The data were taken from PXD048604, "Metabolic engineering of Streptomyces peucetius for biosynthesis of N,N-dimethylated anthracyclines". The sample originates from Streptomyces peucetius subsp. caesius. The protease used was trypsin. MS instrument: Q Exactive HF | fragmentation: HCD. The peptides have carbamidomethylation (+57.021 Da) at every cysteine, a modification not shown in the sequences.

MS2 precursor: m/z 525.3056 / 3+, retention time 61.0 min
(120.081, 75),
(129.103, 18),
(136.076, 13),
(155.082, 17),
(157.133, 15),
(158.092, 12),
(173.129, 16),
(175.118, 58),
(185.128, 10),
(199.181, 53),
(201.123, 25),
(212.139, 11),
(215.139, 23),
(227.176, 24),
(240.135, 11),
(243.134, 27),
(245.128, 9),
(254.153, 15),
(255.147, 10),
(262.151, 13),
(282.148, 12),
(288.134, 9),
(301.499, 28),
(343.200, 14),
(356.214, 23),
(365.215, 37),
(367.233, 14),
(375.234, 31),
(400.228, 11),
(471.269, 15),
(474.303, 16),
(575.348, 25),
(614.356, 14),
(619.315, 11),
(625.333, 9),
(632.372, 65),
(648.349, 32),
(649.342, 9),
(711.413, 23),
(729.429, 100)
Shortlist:
  LLLEFSAAPGTVLSR, probability 99%
Modifications: none | Share of listed intensity explained: 73% | Observed mass: 1572.895 Da | Residues whose order the peaks leave open: L3-A8
Fragment assignments:
(120.081, 75) [immonium F],
(129.103, 18) [unknown],
(136.076, 13) [unknown],
(155.082, 17) [int. PG],
(157.133, 15) [unknown],
(158.092, 12) [y1-NH3],
(173.129, 16) [int. TV-CO],
(175.118, 58) [y1],
(185.128, 10) [unknown],
(199.181, 53) [a2],
(201.123, 25) [int. TV],
(212.139, 11) [unknown],
(215.139, 23) [int. LE-CO],
(227.176, 24) [b2],
(240.135, 11) [int. AAP],
(243.134, 27) [int. LE],
(245.128, 9) [y2-NH3],
(254.153, 15) [unknown],
(255.147, 10) [unknown],
(262.151, 13) [y2],
(282.148, 12) [unknown],
(288.134, 9) [unknown],
(301.499, 28) [unknown],
(343.200, 14) [unknown],
(356.214, 23) [y7-H2O++],
(365.215, 37) [y7++],
(367.233, 14) [unknown],
(375.234, 31) [y3],
(400.228, 11) [unknown],
(471.269, 15) [unknown],
(474.303, 16) [y4],
(575.348, 25) [y5],
(614.356, 14) [y6-H2O],
(619.315, 11) [unknown],
(625.333, 9) [unknown],
(632.372, 65) [y6],
(648.349, 32) [unknown],
(649.342, 9) [unknown],
(711.413, 23) [y7-H2O],
(729.429, 100) [y7]